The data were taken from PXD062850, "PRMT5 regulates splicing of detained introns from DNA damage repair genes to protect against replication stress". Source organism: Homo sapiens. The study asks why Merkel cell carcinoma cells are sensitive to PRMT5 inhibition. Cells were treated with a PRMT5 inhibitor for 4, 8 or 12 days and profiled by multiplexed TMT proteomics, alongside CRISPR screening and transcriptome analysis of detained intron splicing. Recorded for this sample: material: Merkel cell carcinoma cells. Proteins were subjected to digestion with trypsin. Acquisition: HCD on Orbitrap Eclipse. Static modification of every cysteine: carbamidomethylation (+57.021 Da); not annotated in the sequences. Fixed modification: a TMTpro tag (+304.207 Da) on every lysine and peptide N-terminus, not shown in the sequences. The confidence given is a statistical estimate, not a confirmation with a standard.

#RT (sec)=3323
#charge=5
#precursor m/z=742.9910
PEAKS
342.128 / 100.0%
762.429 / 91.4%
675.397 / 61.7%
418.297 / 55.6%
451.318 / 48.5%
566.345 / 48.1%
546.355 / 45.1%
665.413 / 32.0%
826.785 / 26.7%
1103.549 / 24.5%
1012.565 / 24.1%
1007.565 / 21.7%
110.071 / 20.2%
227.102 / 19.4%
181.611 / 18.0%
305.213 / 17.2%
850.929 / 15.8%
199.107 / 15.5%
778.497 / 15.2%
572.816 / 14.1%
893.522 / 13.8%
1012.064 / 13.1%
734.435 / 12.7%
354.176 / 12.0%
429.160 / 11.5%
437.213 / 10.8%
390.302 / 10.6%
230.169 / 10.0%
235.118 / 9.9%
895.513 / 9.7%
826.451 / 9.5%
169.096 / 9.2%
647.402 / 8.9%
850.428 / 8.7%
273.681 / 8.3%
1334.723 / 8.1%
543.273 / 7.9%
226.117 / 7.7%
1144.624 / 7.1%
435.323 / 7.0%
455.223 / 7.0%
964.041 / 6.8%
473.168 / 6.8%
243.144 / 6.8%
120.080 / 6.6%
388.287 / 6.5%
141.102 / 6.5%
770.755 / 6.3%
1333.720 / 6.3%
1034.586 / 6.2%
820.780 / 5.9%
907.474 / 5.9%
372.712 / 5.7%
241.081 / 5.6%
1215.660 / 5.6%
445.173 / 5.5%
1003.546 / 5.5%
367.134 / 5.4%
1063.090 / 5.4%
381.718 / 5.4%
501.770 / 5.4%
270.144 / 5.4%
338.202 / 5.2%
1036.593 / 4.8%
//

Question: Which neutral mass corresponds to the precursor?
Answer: Evaluating 5 × (m/z − 1.00728) gives 3709.919 Da.

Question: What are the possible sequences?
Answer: LQESPEDMPAGQTPHTVILFAHNDLVDK (99%)

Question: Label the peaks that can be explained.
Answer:
  110.071 imm(H)
  120.080 imm(F)
  141.102 int PA-CO
  169.096 int PA
  199.107 int TP
  226.117 int PAG
  227.102 int PE
  235.118 int PH
  305.213 whole tag
  342.128 int PED
  354.176 int PAGQ
  367.134 int HND
  390.302 a1
  418.297 b1
  429.160 int SPED
  437.213 int TPHT
  451.318 y1
  455.223 int PAGQT
  473.168 int PEDM
  546.355 b2
  566.345 y2
  572.816 y7^2+
  647.402 a3
  665.413 y3
  675.397 b3
  734.435 a4
  762.429 b4
  778.497 y4
  826.451 y20^3+
  826.785 y20^3+ M+1
  893.522 y5
  1003.546 y15-NH3^2+
  1007.565 y6
  1012.064 y15^2+
  1012.565 y15^2+ M+1
  1103.549 b7
  1144.624 y7
  1215.660 y8

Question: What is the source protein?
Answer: DNA replication licensing factor MCM4 (MCM4, P33991), residues 354 to 381.

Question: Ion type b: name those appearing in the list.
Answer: b1, b2, b3, b4 and b7.

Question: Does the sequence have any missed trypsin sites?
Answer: It has none.